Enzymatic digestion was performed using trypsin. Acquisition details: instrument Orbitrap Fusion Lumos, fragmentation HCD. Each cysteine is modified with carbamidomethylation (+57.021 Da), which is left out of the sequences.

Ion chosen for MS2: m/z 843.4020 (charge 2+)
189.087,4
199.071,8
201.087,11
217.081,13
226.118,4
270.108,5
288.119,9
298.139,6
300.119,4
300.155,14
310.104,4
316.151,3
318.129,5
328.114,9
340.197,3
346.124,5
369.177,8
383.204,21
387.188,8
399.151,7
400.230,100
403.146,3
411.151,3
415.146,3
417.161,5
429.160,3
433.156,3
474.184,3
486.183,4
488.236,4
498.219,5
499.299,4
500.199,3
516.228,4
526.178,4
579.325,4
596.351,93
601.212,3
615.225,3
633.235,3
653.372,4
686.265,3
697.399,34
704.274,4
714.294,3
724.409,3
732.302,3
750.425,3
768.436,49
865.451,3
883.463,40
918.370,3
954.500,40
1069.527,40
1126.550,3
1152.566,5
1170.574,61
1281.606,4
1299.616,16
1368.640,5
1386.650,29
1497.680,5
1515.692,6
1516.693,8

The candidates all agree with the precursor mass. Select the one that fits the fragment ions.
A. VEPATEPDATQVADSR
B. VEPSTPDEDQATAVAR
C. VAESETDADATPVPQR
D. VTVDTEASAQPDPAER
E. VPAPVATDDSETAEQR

C, peptide VAESETDADATPVPQR. How many b and y ions match? 0 for A, 0 for B, 17 for C, 0 for D and 0 for E.

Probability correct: 0.99
Interpreted peaks: {"189.09": "internal ES-CO", "199.07": "internal ES-H2O", "201.09": "internal AE", "217.08": "internal ES", "226.12": "internal PQ", "270.11": "internal AES-H2O", "288.12": "internal AES", "300.12": "internal SET-H2O", "300.16": "b3", "318.13": "internal SET", "328.11": "internal ESE-H2O", "346.12": "internal ESE", "369.18": "b4-H2O", "383.20": "y3-NH3", "387.19": "b4", "400.23": "y3", "403.15": "internal TDAD", "417.16": "internal AESE", "433.16": "internal SETD", "488.24": "a5", "498.22": "b5-H2O", "499.30": "y4", "516.23": "b5", "579.33": "y5-NH3", "596.35": "y5", "697.40": "y6", "714.29": "b7-H2O", "732.30": "b7", "750.43": "y7-H2O", "768.44": "y7", "865.45": "y8-H2O", "883.46": "y8", "918.37": "b9", "954.50": "y9", "1069.53": "y10", "1152.57": "y11-H2O", "1170.57": "y11", "1281.61": "y12-H2O", "1299.62": "y12", "1368.64": "y13-H2O", "1386.65": "y13", "1497.68": "y14-H2O", "1515.69": "y14", "1516.69": "y14 13C"}